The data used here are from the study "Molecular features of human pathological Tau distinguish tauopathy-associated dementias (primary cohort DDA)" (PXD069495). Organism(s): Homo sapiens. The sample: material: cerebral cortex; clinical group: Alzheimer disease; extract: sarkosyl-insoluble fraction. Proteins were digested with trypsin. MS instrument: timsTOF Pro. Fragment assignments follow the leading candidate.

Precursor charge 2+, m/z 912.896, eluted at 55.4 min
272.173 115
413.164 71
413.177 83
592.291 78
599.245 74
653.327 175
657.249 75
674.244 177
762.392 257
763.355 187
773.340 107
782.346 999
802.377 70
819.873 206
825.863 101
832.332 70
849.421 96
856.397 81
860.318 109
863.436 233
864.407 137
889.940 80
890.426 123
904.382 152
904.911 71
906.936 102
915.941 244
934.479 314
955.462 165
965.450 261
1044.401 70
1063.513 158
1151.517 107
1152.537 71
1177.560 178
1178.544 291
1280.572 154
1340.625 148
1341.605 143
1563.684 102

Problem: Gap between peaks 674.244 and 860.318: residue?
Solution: The interval measures 186.074 and matches tryptophan (W), residue mass 186.079.

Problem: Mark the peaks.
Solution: y(4) at 592.29, y(6) +GN at 763.36, y(7) +T at 864.41, y(8) +T at 965.45, y(10) +EW at 1280.57, y(13) +PEG at 1563.68, y(13)^2+ at 782.35, y(14)^2+ +S at 825.86, b(6) at 674.24, b(7) +W at 860.32, y(13)-H2O^2+ at 773.34, b(9)-H2O at 1044.40, a(7) at 832.33, internal-PEGE at 413.16, internal-PEGEW at 599.25

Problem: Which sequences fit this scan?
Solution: C[+71.0371]SPEGEWTTGNMWQK
Match confidence: very high
Lower-ranked matches: none

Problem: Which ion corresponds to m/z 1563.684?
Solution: Ion: y(13). m/z: 1563.684. Corresponds to the last 13 residues (PEGEWTTGNMWQK), charge 1+.

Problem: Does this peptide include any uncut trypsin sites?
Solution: Missed cleavages: none.